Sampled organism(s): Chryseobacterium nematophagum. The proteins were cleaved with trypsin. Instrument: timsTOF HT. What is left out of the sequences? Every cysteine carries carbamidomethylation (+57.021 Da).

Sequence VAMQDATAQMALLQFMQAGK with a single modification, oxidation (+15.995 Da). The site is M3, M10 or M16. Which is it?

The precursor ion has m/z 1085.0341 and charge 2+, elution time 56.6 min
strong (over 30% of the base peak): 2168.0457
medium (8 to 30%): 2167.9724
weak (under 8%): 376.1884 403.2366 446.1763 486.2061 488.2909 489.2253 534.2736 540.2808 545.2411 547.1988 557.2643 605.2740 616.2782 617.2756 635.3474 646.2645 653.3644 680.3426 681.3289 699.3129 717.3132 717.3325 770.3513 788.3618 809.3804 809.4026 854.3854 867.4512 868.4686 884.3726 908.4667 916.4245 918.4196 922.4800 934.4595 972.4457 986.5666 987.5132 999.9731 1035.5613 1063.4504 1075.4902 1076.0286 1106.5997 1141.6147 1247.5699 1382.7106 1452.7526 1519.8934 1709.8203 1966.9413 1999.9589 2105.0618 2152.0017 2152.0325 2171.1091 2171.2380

For y7 at 809.4026, y8 at 922.4800 and b12 at 1247.5699, M10 gives a match and placement on M16 gives none. Compatible with b5 at 545.2411, b8 at 788.3618 and b9 at 916.4245: M10. Not compatible: M3. The residue carrying it is M10: VAMQDATAQM[Oxidation]ALLQFMQAGK.

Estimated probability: 0.99
Matched peaks: 403.24 is y4, 534.27 is y5, 545.24 is b5, 616.28 is b6, 681.33 is y6, 699.31 is b7-H2O, 717.33 is b7, 770.35 is b8-H2O, 788.36 is b8, 809.40 is y7, 916.42 is b9, 922.48 is y8, 934.46 is y17 2+, 999.97 is y18 2+, 1035.56 is y9, 1063.45 is b10, 1076.03 is p-H2O 2+, 1106.60 is y10, 1247.57 is b12, 1452.75 is y13